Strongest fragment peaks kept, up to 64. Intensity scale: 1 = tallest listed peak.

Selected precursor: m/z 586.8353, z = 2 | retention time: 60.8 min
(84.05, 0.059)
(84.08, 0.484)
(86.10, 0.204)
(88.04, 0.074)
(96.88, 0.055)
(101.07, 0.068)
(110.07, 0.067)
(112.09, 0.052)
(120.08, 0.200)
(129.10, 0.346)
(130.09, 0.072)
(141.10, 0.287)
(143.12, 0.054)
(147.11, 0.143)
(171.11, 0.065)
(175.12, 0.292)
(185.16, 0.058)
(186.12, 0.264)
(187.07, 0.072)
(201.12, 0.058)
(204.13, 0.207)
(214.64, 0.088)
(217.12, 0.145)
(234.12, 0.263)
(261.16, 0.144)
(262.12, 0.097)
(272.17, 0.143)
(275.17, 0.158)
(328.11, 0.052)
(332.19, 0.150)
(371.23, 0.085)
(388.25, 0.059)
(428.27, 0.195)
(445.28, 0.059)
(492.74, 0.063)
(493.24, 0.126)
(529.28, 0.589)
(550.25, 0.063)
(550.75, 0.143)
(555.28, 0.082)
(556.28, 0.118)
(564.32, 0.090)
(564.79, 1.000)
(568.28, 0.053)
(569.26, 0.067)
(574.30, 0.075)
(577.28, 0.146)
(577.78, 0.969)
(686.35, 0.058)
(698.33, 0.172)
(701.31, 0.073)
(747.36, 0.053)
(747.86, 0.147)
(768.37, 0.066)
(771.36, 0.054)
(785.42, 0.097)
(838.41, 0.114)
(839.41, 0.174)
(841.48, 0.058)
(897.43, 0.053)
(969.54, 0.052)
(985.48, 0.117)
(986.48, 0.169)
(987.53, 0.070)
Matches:
#1 K(cam)GDTVQVIAGK: 30%
#2 (cam)-KGDTVQVIAGK: 5%
Measured neutral mass: 1171.656 Da
Fragment matches, taking the likeliest candidate:
imm Q-NH3 84.05
imm K-NH3 84.08
imm L/I 86.10
imm D 88.04
imm Q 101.07
y1-H2O 129.10
y1-NH3 130.09
y1 147.11
y2-H2O 186.12
y2 204.13
y3 275.17
y4-NH3 371.23
y4 388.25
b6 686.35
b7 785.42
b9 969.54

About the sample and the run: Digested with trypsin. The instrument was Q Exactive, and the fragmentation method was HCD.